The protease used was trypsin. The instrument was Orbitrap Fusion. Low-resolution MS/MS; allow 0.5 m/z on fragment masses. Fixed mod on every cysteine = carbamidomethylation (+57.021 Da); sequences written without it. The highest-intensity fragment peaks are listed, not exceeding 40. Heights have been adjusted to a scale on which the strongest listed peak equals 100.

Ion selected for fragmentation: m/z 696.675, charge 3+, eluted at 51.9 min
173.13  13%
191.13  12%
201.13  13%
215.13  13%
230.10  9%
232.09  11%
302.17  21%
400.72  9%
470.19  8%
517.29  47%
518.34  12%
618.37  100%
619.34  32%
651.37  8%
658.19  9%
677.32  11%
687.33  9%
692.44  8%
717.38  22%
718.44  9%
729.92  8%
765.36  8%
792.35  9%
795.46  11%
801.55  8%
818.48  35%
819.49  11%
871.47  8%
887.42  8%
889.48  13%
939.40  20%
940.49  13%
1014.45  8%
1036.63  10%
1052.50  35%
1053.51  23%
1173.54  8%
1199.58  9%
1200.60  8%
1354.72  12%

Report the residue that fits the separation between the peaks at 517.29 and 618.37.
The match is threonine (T): gap 101.08, residue mass 101.05.

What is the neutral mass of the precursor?
M = (m/z − 1.00728) × 3 = 2087.003 Da.

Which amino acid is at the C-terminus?
The residue is arginine (R).

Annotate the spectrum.
215.13: y2-NH3, 230.10: b2, 232.09: y2, 470.19: b8²⁺, 517.29: y5, 518.34: y5 13C, 618.37: y6, 619.34: y6 13C, 677.32: b6, 717.38: y7, 718.44: y7 13C, 792.35: b7, 801.55: y8-NH3, 818.48: y8, 819.49: y8 13C, 871.47: y9-H2O, 889.48: y9, 939.40: b8, 940.49: b8 13C, 1036.63: y10, 1052.50: b9, 1053.51: b9 13C, 1199.58: b10

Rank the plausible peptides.
  DNGDFKDFIFATVTGVEGR (prob. 99%)